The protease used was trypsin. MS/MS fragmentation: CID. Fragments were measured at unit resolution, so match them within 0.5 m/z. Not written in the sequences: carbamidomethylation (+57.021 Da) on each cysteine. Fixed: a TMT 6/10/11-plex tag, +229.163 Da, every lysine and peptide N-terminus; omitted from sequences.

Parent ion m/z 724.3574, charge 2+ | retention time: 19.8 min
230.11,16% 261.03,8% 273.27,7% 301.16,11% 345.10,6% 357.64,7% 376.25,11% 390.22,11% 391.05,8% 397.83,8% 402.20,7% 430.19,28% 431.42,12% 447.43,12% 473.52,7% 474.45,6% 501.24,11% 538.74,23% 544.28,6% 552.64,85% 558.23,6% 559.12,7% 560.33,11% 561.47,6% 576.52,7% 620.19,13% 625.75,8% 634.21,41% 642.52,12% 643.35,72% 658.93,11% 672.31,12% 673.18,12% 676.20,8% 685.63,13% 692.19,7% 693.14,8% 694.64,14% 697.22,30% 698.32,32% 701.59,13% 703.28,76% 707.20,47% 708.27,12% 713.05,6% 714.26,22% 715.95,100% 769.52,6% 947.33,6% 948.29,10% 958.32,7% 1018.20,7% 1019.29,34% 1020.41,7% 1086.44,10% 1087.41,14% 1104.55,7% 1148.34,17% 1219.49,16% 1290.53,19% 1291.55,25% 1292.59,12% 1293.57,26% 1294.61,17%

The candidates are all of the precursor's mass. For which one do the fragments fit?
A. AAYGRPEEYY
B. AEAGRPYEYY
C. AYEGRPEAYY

It's B: AEAGRPYEYY. Ion types: b and y; matched: 6 for A, 12 for B and 5 for C.

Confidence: 99%
What each peak is:
* 273.27 = a1
* 301.16 = b1
* 345.10 = y2
* 402.20 = a2
* 430.19 = b2
* 501.24 = b3
* 552.64 = b8++
* 558.23 = b4
* 634.21 = b9++
* 714.26 = b5
* 947.33 = y7
* 1086.44 = b8-NH3